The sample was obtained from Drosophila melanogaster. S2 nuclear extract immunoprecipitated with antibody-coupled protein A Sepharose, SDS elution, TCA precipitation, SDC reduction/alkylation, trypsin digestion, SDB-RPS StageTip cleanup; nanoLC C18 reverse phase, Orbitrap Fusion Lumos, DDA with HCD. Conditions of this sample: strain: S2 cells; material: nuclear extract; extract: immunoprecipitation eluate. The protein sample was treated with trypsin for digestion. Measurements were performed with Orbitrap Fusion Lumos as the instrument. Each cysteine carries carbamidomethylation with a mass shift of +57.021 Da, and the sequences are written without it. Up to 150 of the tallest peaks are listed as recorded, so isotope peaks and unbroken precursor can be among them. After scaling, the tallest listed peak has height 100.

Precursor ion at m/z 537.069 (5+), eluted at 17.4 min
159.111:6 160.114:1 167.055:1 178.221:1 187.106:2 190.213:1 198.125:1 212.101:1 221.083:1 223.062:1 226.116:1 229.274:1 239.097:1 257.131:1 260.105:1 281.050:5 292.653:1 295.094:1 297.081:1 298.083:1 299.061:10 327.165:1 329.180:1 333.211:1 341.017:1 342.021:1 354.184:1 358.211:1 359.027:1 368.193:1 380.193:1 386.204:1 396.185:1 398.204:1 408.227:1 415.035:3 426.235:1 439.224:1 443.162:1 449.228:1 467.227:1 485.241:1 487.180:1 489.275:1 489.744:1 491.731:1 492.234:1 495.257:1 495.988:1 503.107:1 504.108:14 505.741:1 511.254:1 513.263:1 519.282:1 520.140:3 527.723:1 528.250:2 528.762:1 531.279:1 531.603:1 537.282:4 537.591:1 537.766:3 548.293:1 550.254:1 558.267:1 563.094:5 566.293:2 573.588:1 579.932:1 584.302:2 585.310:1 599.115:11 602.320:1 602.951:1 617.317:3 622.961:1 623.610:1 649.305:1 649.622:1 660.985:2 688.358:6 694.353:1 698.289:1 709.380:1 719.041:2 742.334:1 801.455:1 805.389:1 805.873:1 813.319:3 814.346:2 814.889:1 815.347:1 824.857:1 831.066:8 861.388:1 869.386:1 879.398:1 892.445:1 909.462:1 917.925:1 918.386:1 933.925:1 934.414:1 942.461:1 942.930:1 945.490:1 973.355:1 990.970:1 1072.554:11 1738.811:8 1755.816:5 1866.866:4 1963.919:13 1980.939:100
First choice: SVSVASAVPQQQQQQHHQQHDSVK (prob. 0.60)
Observed mass: 2680.309 Da
Fragment matches: y3 = 333.211 | y8++ = 489.744 | y9++ = 558.267 | y14 = 1755.816 | y15++ = 942.461 | y16 = 1980.939 | y16++ = 990.970 | y16+++ = 660.985 | b2 = 187.106 | b6 = 531.279 | b7 = 602.320 | y13-H2O++ = 805.389 | y13-NH3++ = 805.873 | y14-NH3 = 1738.811 | y15-NH3 = 1866.866 | y15-NH3++ = 933.925 | y16-NH3 = 1963.919 | b5-H2O = 426.235 | b6-H2O = 513.263 | b7-H2O = 584.302 | b10-NH3 = 909.462 | a2 = 159.111 | int PQ-CO = 198.125 | int PQ = 226.116 | int VASA = 329.180 | a2 13C = 160.114 | b7-H2O 13C = 585.310